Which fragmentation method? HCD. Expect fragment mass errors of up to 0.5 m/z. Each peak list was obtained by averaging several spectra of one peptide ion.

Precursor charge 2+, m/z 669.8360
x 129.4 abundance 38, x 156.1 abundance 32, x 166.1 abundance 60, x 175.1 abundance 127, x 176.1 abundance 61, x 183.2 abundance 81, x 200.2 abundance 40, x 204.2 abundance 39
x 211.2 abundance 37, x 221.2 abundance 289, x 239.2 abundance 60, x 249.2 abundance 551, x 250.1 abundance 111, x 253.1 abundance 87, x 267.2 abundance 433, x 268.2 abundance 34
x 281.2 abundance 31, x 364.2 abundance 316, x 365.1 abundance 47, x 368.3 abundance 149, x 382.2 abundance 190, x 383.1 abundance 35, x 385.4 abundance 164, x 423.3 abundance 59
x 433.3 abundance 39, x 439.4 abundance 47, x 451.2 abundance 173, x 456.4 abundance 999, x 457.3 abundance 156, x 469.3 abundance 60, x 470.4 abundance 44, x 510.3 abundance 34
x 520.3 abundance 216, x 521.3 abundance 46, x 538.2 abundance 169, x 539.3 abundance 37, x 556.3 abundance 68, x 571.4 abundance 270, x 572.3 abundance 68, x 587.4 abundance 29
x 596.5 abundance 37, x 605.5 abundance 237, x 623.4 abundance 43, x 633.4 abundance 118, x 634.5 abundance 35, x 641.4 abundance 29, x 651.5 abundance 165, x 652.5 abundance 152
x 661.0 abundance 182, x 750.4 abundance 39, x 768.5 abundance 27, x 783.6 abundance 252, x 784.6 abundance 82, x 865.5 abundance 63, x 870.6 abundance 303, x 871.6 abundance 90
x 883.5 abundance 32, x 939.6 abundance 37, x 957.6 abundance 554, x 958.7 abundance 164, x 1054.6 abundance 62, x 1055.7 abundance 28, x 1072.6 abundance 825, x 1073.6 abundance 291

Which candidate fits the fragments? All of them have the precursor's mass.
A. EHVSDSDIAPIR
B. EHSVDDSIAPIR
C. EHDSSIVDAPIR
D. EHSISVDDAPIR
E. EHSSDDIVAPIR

C.

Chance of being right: 99%
Fragment assignments:
mz,ion
175.1,y(1)
239.2,a(2)
249.2,b(2)-H2O
267.2,b(2)
364.2,b(3)-H2O
365.1,b(3)-H2O M+1
368.3,y(3)-NH3
382.2,b(3)
383.1,b(3) M+1
385.4,y(3)
439.4,y(4)-NH3
451.2,b(4)-H2O
456.4,y(4)
457.3,y(4) M+1
469.3,b(4)
538.2,b(5)-H2O
556.3,b(5)
571.4,y(5)
572.3,y(5) M+1
605.5,y(11)++
641.4,a(6)
661.0,p-H2O++
750.4,b(7)-H2O
768.5,b(7)
783.6,y(7)
784.6,y(7) M+1
865.5,b(8)-H2O
870.6,y(8)
871.6,y(8) M+1
883.5,b(8)
939.6,y(9)-H2O
957.6,y(9)
958.7,y(9) M+1
1054.6,y(10)-H2O
1055.7,y(10)-H2O M+1
1072.6,y(10)
1073.6,y(10) M+1